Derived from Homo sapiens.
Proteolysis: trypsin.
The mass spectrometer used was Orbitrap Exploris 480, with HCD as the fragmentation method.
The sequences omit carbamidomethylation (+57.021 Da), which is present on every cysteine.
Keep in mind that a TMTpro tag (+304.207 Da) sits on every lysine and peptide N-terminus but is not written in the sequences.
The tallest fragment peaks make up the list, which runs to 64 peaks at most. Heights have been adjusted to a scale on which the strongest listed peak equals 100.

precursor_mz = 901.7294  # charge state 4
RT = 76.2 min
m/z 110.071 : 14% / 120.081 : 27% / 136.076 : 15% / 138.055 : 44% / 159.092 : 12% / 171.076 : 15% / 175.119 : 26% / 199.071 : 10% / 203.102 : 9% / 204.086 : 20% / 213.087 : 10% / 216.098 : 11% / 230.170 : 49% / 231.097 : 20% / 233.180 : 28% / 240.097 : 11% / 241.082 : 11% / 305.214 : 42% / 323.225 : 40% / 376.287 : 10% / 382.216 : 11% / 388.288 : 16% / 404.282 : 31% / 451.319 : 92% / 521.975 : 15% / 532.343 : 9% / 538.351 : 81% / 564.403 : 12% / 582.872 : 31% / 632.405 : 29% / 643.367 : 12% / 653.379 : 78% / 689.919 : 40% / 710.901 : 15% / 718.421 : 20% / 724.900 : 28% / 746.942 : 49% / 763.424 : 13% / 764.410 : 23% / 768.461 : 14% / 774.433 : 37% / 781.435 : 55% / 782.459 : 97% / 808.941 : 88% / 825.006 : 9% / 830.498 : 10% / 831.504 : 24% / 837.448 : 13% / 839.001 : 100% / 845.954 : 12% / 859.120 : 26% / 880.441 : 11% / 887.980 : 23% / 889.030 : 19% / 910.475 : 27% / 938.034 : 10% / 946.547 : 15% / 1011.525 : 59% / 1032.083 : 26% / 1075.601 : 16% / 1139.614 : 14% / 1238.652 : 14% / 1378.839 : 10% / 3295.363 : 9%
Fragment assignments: nothing assigned
Best match: none found